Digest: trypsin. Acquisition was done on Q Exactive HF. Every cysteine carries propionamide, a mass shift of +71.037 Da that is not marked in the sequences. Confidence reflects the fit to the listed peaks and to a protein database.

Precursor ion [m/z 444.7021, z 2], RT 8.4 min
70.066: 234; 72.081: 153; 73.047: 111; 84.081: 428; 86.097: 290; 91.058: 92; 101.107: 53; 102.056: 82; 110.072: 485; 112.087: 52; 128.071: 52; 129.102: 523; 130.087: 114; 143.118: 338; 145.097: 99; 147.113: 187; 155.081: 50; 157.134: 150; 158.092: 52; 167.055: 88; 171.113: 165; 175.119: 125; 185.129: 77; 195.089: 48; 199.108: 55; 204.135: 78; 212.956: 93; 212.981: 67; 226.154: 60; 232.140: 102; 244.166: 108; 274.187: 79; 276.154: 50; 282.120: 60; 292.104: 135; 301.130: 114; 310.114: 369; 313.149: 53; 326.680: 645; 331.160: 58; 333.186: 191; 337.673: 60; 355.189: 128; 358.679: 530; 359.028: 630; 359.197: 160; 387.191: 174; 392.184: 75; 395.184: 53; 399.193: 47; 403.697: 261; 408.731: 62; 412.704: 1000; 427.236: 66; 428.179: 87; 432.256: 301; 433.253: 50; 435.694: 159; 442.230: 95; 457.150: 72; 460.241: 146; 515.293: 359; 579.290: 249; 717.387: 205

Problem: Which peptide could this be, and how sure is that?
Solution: DGHM[+15.9949]VTGR
Estimated confidence: confident, 99%

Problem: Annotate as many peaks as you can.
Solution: y1 = 175.12, y2 = 232.14, y3 = 333.19, y4 = 432.26, y5 = 579.29, y6²⁺ = 358.68, y7²⁺ = 387.19, b3 = 310.11, b4 = 457.15, y1-NH3 = 158.09, y5-CH4SO = 515.29, y6-CH4SO²⁺ = 326.68, y7-CH4SO²⁺ = 355.19, b3-H2O = 292.10, a3 = 282.12, parent-CH4SO²⁺ = 412.70, parent-H2O²⁺ = 435.69, imm V = 72.08, imm H = 110.07, imm R-NH3 = 112.09